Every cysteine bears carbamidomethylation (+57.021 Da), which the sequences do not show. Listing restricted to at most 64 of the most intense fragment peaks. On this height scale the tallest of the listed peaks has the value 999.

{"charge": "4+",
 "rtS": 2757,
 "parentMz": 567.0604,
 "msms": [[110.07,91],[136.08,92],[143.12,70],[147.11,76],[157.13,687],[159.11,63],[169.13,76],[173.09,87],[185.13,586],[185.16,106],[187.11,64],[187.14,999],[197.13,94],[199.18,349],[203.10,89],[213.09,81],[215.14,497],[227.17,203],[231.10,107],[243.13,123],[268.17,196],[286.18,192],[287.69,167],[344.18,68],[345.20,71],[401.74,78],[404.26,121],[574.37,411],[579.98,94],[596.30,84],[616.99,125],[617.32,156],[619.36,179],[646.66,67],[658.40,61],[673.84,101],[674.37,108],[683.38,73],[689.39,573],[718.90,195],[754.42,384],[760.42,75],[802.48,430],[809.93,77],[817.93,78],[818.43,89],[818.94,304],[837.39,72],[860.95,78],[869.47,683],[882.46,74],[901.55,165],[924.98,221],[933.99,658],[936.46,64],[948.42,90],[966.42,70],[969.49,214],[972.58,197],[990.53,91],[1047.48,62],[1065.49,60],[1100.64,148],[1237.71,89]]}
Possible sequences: {"LATLETEAAQHQAVIDGLTRK": "confident"}
Modified residues: none
Error: +0.0 ppm
Intensity explained: 79%
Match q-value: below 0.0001
Protein: Protein phosphatase 1 regulatory subunit 21 (Ppp1r21, Q3TDD9)
Organism: Mus musculus
Neutral mass: 2264.212 Da
Residues the ladder does not order: L1-A2, G17-L18, T19-R20
Fragment annotation:
immonium H: 110.07
y(1): 147.11
a(2): 157.13
internal AT: 173.09
b(2): 185.13
internal TL-CO: 187.14
internal TL-H2O: 197.13
internal ET-CO: 203.10
internal ET-H2O: 213.09
internal TL: 215.14
internal ET: 231.10
internal LE: 243.13
y(7)^3: 268.17
b(3): 286.18
y(5)^2: 287.69
internal TLE: 344.18
y(6)^2: 345.20
y(7)^2: 401.74
y(3): 404.26
y(5): 574.37
y(16)^3: 579.98
y(11)^2: 619.36
b(13)-H2O^2: 673.84
y(12)^2: 683.38
y(6): 689.39
y(13)^2: 718.90
y(14)^2: 754.42
y(7): 802.48
y(15)-H2O^2: 809.93
y(15)^2: 818.94
y(16)-NH3^2: 860.95
y(16)^2: 869.47
b(9)-H2O: 882.46
y(8): 901.55
y(17)-H2O^2: 924.98
y(17)^2: 933.99
y(9): 972.58
y(18)^2: 990.53
y(10): 1100.64
y(11): 1237.71

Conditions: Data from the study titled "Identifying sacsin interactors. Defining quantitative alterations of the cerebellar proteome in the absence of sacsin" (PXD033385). Organisms in this study: Homo sapiens and Mus musculus. Sample details: strain: C57BL/6; material: cerebellum; genotype: wild type; extract: whole tissue lysate (8 M urea); method: Orbitrap Exploris 480. The proteins had been digested by trypsin. Fragmentation type: HCD.